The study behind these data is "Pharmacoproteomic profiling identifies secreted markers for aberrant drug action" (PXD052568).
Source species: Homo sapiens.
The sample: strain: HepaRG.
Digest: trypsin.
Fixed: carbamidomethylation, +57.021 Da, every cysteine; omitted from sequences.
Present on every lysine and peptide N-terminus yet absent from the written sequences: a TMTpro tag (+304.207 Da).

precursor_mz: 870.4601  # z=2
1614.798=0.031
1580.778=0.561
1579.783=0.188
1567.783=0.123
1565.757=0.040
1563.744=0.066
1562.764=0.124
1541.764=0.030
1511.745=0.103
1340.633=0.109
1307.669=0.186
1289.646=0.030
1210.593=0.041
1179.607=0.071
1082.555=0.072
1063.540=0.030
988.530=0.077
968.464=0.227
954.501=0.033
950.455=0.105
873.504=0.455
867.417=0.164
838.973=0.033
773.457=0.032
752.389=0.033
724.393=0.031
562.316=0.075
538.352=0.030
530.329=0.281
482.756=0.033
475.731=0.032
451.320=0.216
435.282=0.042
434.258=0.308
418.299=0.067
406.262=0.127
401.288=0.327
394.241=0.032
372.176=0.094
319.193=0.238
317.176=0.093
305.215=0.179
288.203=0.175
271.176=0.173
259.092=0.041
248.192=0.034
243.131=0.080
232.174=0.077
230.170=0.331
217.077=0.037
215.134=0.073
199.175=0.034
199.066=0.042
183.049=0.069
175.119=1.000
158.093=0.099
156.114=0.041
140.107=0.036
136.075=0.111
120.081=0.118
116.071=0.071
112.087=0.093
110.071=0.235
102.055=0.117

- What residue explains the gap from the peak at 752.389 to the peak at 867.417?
  The spacing comes out at 115.028. That corresponds to aspartate (D), residue mass 115.027.

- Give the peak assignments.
  y1 +R = 175.119, y2 +I = 288.203, y3 +L = 401.288, y4 +E = 530.329, y7 +TIE = 873.504, y8 +D = 988.530, b1 +E = 434.258, b2 +Q = 562.316, b3 +W(kyn) = 752.389, b4 +D = 867.417, b5 +T = 968.464, b7 +IE = 1210.593, y1-NH3 = 158.093, y2-NH3 = 271.176, y10-NH3 = 1289.646, b5-H2O = 950.455, b6-H2O = 1063.540, a1 = 406.262, a3 = 724.393, int EE = 259.092, int IEE = 372.176, immonium E = 102.055, immonium R-NH3 = 112.087, cleaved tag = 305.215

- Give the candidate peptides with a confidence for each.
  EQW(kyn)DTIEELIR, 0.90

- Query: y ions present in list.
  y1, y2, y3, y4, y7 and y8.

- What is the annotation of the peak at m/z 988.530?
  m/z: 988.530 | Ion: y8 | Description: the last 8 residues (DTIEELIR), charge 1+

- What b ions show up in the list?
  b1, b2, b3, b4, b5 and b7.

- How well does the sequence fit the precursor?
  Since the calculated m/z is 870.4604, the error works out to -0.3 ppm.